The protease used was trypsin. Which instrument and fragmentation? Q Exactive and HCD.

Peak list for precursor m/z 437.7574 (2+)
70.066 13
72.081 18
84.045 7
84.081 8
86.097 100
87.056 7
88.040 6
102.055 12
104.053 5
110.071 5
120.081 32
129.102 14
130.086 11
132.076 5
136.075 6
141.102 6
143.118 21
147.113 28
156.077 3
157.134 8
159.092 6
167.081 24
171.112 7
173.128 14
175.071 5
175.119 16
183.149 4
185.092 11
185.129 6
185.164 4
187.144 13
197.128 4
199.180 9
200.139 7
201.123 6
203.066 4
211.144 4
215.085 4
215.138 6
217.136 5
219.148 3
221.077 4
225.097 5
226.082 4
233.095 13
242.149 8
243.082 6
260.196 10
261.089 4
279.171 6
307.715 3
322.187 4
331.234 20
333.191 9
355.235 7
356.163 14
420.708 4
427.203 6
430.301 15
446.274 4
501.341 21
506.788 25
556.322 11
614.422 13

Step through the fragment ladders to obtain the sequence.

With a charge of 2+, the precursor at m/z 437.7574 amounts to 873.500 Da as a neutral molecule.

y series, C-terminal residue first, counted from water plus a proton (19.018):
y1 147.113: +128.095 = K
y2 260.196: +113.083 = L/I
y3 331.234: +71.038 = A
y4 430.301: +99.067 = V
y5 501.341: +71.040 = A
y6 614.422: +113.081 = L/I
Difference between MH+ and the last y ion: 260.09 = maybe E + M; order not shown

These singly charged ions give only part of the sequence: [260.09]LAVALK. L is written for L/I.

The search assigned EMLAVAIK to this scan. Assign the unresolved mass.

260.09 Da is EM, whose residues add up to 260.083.
Calculated mass 873.499 Da; observed 873.500 Da.

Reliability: near certain
Annotated peaks: immonium V 72.081, immonium E-H2O 84.045, immonium K-NH3 84.081, immonium L/I 86.097, a1 102.055, immonium M 104.053, y1-H2O 129.102, y1-NH3 130.086, internal AV-CO 143.118, y1 147.113, internal LA-CO 157.134, internal AV 171.112, internal LA 185.129, a2 233.095, internal AVA 242.149, b2-H2O 243.082, y2 260.196, b2 261.089, y6 2+ 307.715, y3 331.234, internal LAVA 355.235, b3-H2O 356.163, b4-H2O 427.203, y4 430.301, y5 501.341, y6 614.422